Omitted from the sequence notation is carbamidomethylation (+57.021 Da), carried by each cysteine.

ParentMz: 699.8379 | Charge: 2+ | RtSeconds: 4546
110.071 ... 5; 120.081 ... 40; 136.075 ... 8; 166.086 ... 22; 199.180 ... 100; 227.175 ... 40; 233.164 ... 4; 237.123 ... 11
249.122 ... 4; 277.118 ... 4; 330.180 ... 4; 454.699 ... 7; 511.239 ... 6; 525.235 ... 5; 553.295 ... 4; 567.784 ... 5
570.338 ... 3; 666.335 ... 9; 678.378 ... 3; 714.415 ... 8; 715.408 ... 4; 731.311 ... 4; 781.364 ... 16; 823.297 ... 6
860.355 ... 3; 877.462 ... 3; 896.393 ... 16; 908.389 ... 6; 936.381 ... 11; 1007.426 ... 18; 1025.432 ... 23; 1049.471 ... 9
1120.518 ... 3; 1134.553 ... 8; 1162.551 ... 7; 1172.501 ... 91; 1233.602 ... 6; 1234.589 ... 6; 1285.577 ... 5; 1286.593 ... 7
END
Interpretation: IIFEDDRCLAF
ID confidence: confident
Chemical formula: C63H95N15O19S | Calculated monoisotopic mass: 1397.6649 Da | Mass error: -2.6 ppm | Backbone bonds with an ion: 9 of 10 | From protein: Adenosine 5'-monophosphoramidase HINT1 (HINT1, P49773) | Position in protein: 31-41 | Neutral mass: 1397.661 Da | Order not shown by the fragments: R7-C8
Assignments: 120.081: imm. F; 166.086: y1; 199.180: a2; 227.175: b2; 237.123: y2; 249.122: FE-CO internal; 277.118: FE internal; 525.235: b8++; 666.335: y5; 781.364: y6; 896.393: y7; 1007.426: y8-H2O; 1025.432: y8; 1049.471: b8; 1134.553: a9; 1162.551: b9; 1172.501: y9; 1285.577: y10

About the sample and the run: The material is from Homo sapiens. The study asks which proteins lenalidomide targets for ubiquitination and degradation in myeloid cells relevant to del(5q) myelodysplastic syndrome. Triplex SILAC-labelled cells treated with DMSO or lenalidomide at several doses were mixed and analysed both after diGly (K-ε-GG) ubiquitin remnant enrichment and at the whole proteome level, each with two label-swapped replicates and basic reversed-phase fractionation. Experimental condition: extract: whole proteome; method: triplex SILAC (light/medium/heavy), basic reversed-phase fractionation, Q Exactive; silac mix: light lenalidomide 1 uM, medium lenalidomide 10 uM, heavy DMSO; fraction: 09. Fragmentation method: HCD.